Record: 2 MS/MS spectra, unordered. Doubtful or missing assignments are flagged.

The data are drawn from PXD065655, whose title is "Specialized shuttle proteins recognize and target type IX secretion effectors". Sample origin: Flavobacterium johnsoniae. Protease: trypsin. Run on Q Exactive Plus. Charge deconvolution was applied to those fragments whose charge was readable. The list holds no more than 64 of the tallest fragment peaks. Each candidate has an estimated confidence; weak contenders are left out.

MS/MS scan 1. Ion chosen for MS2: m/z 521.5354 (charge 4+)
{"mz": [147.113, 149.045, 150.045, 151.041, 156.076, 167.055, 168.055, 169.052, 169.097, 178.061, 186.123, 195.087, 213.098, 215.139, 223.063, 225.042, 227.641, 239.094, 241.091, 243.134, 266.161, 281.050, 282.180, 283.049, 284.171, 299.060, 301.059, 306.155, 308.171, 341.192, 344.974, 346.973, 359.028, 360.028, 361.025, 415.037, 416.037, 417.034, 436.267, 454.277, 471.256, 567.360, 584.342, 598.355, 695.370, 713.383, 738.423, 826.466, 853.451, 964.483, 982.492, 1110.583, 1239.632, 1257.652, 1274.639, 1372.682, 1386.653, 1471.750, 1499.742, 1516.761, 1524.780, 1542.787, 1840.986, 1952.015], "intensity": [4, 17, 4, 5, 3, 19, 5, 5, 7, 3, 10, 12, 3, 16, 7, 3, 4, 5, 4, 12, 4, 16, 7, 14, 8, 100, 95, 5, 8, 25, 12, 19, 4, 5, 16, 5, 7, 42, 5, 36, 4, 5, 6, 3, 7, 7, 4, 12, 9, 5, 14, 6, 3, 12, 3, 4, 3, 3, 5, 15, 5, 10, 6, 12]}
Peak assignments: 147.113 is y_1+ +K, 284.171 is y_2+ +H, 341.192 is y_3+ +G, 454.277 is y_4+ +L, 227.641 is y_4++, 567.360 is y_5+ +I, 738.423 is y_7+ +GN, 853.451 is y_8+ +D, 982.492 is y_9+ +E, 1110.583 is y_10+ +K, 1257.652 is y_11+ +F, 1372.682 is y_12+ +D, 1542.787 is y_14+ +GI, 1840.986 is y_16+ +LK[+57.0215], 243.134 is b_2+ +IE, 598.355 is b_5+ +LK[+57.0215]G, 826.466 is b_7+ +ID, 1516.761 is b_13+, 266.161 is y_2-H2O+, 436.267 is y_4-H2O+, 964.483 is y_9-H2O+, 1524.780 is y_14-H2O+, 1952.015 is y_17-H2O+, 1499.742 is b_13-NH3+, 215.139 is a_2+, 308.171 is int. LGH, 471.256 is int. K[+57.0215]GID
Candidate: IELK[+57.0215]GIDFKEDGNILGHK
Match confidence: about even, 60%
Competing matches: [+57.0215]-IELKGIDFKEDGNILGHK [less likely, 15%]

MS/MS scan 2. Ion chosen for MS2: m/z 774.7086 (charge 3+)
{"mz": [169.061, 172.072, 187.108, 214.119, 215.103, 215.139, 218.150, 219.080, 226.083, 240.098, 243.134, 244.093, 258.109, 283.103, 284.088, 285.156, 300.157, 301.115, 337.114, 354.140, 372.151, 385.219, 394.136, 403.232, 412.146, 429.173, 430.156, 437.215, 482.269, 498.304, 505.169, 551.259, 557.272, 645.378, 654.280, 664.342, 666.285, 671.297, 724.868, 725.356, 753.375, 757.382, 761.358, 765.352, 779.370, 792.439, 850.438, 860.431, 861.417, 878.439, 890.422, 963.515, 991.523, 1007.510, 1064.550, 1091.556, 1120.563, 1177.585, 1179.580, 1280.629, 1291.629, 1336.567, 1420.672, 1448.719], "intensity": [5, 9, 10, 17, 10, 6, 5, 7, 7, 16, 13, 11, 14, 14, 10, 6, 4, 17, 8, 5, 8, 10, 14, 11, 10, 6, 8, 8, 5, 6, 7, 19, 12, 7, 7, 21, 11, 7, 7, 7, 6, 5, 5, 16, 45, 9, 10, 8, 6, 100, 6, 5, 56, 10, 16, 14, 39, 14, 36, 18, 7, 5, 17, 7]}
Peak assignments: 385.219 is y_3+ +THK, 498.304 is y_4+ +I, 645.378 is y_5+ +F, 792.439 is y_6+ +F, 1064.550 is y_9+ +GSQ, 1179.580 is y_10+ +N[+0.9840], 1280.629 is y_11+ +T, 1448.719 is y_13+ +PA, 724.868 is y_13++, 753.375 is y_14++ +G, 214.119 is b_3+ +GGV
Candidate: GGVLAM[+15.9949]ANSGPATN[+0.9840]GSQFFITHK
Match confidence: highly likely, 90%
Residues whose order the peaks leave open: G1-V3, L4-S9, P11-A12, G15-Q17, T21-K23